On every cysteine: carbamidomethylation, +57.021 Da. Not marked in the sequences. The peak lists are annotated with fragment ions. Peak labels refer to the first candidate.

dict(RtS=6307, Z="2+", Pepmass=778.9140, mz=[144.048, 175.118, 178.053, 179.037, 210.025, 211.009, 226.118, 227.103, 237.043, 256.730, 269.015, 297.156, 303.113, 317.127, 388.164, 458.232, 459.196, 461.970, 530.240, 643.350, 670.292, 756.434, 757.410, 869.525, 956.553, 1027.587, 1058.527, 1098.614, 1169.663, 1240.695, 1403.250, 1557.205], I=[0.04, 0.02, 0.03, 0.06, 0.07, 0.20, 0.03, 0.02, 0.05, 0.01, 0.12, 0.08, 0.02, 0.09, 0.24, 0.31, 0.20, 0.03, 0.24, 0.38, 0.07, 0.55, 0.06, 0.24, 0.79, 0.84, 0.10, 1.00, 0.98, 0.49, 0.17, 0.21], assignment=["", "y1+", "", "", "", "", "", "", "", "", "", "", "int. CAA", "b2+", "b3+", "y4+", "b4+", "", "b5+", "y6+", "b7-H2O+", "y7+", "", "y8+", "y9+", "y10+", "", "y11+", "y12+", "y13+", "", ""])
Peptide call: (carb)-LCAAAASILGKPADR
Chance of being right: 0.85
Could also be: other [0.15]
Modified residues: carbamylation on the N-terminus
Molecular formula: C65H113N21O21S
Precursor error: -0.4 ppm
Matched intensity: 84%
Cleavages seen: 10 of 14
Neutral mass: 1555.813 Da

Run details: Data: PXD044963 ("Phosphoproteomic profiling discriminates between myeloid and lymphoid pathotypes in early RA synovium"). Species sampled: Homo sapiens. Sample conditions: material: synovial tissue biopsy; clinical group: rheumatoid arthritis, myeloid pathotype; treatment: none (treatment-naive); extract: total proteome. Peptides were produced with trypsin as the protease. MS instrument: Q Exactive.